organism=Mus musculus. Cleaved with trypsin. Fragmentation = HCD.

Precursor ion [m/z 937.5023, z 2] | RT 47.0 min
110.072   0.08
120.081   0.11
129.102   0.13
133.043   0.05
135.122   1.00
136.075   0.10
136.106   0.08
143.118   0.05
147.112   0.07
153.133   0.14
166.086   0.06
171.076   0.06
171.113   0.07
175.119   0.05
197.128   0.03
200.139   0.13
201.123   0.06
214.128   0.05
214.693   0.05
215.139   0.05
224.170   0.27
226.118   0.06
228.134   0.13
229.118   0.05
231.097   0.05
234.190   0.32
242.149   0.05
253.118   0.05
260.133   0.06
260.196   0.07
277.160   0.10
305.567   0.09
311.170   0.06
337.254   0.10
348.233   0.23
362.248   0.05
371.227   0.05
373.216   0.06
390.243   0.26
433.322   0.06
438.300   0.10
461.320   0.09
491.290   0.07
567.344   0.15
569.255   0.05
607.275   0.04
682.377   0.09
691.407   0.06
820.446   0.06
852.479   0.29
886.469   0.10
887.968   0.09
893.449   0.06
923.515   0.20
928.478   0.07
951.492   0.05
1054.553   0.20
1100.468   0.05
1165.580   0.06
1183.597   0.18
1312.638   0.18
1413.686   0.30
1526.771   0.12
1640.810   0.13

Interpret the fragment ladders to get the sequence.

The precursor appears at m/z 937.5023 with charge 2+; its neutral mass is 1872.990 Da.

Starting from water plus a proton (19.018), the y series reads from the C-terminus:
y1 153.133: +134.115 = K(+6.02)
y2 224.170: +71.037 = A
y3 337.254: +113.084 = L/I
y4 438.300: +101.046 = T
y5 567.344: +129.044 = E
y6 682.377: +115.033 = D
y8 852.479: +170.102 = a gap consistent with A + V, or G + L/I
y9 923.515: +71.036 = A
y10 1054.553: +131.038 = M
y11 1183.597: +129.044 = E
y12 1312.638: +129.041 = E
y13 1413.686: +101.048 = T
y14 1526.771: +113.085 = L/I
y15 1640.810: +114.039 = N
Last y ion to MH+: 233.19 = a gap of unknown composition

With a proton (1.007) as the starting point, the b ladder from the N-terminus reads:
b ion 234.190: +233.183 = a gap of unknown composition
b ion 348.233: +114.043 = N
b ion 461.320: +113.087 = L/I
b ion 691.407: +230.087 = a gap consistent with E + T
b ion 820.446: +129.039 = E
b ion 951.492: +131.046 = M

Putting the steps together: [gap 233.183]NLTEEMA[gap 170.102]DETLAK[+6.0201]. This is not a full sequence. L = Leu or Ile.

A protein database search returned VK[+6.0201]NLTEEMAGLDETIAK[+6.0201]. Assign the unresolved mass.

VK[+6.0201] accounts for the 233.183 gap (calc. 233.184).
GL accounts for the 170.102 gap (calc. 170.106).
Total: 1872.991 Da calculated, 1872.990 Da from the precursor.

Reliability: 99%
Interpreted peaks: y1 = 153.133 | y2 = 224.170 | y3 = 337.254 | y4 = 438.300 | y5 = 567.344 | y6 = 682.377 | y8 = 852.479 | y9 = 923.515 | y10 = 1054.553 | y11 = 1183.597 | y12 = 1312.638 | y13 = 1413.686 | y14 = 1526.771 | y15 = 1640.810 | y16++ = 887.968 | b2 = 234.190 | b3 = 348.233 | b4 = 461.320 | b6 = 691.407 | b7 = 820.446 | b8 = 951.492 | y1-H2O = 135.122 | y1-NH3 = 136.106 | y11-H2O = 1165.580 | a4 = 433.322 | int GL-CO = 143.118 | int GL = 171.113 | int LT-H2O = 197.128 | int NL-CO = 200.139 | int LD-CO = 201.123 | int LT = 215.139 | int NL = 228.134 | int LD = 229.118 | int TE = 231.097 | int AGL = 242.149 | int K[+6.0201]NL = 362.248